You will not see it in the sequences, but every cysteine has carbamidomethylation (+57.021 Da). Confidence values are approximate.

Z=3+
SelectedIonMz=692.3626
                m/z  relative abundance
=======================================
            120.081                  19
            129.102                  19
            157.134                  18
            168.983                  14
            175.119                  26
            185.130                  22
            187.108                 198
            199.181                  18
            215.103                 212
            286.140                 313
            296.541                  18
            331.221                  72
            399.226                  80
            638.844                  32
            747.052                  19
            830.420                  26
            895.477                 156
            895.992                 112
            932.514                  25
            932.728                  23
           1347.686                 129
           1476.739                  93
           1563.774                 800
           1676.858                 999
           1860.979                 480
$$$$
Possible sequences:
  DVAIISEAASSGISLQSDRR (prob. 0.90)
Elemental formula: C85H147N27O33; Theoretical neutral mass: 2074.0655 Da; Precursor error: +0.2 ppm; Backbone bonds with an ion: 8 of 19; Neutral mass: 2074.066 Da
Fragment matches: 157.134 int AI-CO; 175.119 y1; 185.130 int AI; 187.108 a2; 215.103 b2; 286.140 b3; 331.221 y2; 399.226 b4; 830.420 y16-NH3 2+; 895.477 y17 2+; 1347.686 y13; 1476.739 y14; 1563.774 y15; 1676.858 y16; 1860.979 y18

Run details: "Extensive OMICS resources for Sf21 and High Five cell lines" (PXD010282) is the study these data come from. Species listed for the study: Spodoptera frugiperda and Trichoplusia ni. Proteogenomic resource study building genome assemblies and gene predictions for the insect cell lines Sf21 (Spodoptera frugiperda) and High Five (Trichoplusia ni). Deep proteomes of each cell line were acquired to validate predicted genes; there is no experimental treatment. Recorded for this sample: strain: High Five; material: cells; extract: tryptic peptides, high pH reversed-phase prefractionated; method: MaxQuant Andromeda peak list, HCD FTMS. The peptides result from digestion with trypsin. The peak lists were processed by MaxQuant, which moves fragments of known charge to their 1+ m/z.